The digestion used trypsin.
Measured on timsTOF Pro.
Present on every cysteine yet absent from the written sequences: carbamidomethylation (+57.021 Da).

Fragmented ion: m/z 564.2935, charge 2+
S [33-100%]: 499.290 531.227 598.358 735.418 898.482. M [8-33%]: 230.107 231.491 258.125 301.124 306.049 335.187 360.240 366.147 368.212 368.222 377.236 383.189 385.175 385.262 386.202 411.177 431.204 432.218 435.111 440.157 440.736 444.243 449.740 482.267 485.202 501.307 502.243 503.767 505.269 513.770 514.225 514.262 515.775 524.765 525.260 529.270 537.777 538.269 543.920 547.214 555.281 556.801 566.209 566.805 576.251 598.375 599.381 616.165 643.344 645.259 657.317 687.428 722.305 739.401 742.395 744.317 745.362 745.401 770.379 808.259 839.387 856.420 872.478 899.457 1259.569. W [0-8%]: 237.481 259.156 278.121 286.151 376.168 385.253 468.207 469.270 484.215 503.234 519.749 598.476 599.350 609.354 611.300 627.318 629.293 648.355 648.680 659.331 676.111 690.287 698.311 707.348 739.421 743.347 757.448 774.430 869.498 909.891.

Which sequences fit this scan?
1. TQYHVNPLR	firm

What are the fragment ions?
230.107 -> b2; 368.212 -> y6^2+; 368.222 -> y3-NH3; 385.253 -> y3; 449.740 -> y7^2+; 482.267 -> y4-NH3; 499.290 -> y4; 505.269 -> y8-NH3^2+; 513.770 -> y8^2+; 555.281 -> precursor-H2O^2+; 598.375 -> y5; 611.300 -> b5-H2O; 629.293 -> b5; 735.418 -> y6; 743.347 -> b6; 898.482 -> y7

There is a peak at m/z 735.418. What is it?
Peak at m/z 735.418, assigned y6: the last 6 residues (HVNPLR), charge 1+.